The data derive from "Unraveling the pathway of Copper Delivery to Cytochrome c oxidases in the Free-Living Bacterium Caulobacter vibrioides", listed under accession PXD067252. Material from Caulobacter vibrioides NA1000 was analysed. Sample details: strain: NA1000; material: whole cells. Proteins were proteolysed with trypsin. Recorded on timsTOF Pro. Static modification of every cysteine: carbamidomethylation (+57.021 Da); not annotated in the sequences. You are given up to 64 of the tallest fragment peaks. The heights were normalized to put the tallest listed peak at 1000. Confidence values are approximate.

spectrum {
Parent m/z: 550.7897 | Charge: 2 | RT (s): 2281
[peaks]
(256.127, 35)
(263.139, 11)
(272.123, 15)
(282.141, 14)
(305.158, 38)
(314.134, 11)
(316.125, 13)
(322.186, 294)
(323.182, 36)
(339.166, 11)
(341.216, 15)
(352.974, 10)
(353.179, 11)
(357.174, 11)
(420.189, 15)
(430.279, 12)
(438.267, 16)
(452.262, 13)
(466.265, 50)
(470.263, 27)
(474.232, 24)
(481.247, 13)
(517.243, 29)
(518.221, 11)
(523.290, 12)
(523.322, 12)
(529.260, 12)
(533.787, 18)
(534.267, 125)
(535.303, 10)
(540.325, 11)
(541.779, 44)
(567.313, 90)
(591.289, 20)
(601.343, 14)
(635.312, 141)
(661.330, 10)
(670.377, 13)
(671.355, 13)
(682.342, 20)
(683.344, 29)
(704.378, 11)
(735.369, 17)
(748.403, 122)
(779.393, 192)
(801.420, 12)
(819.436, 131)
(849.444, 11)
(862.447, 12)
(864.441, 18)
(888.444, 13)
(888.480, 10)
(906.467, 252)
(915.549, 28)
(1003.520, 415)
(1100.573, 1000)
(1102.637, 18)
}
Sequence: PPSALTPDFR (firm, 99%)
Theoretical neutral mass: 1099.5662 Da | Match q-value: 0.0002 | Organism: Caulobacter vibrioides | Measured neutral mass: 1099.565 Da | Order taken from the database: P7-D8, F9-R10
Fragment assignments:
322.186: y2 +FR
534.267: y4 +PD
635.312: y5 +T
748.403: y6 +L
819.436: y7 +A
906.467: y8 +S
1003.520: y9 +P
282.141: b3 +PPS
353.179: b4 +A
466.265: b5 +L
567.313: b6 +T
779.393: b8 +PD
305.158: y2-NH3
420.189: y3-NH3
517.243: y4-NH3
801.420: y7-H2O
1100.573: parent
256.127: internal PSA
314.134: internal TPD
470.263: internal PSALT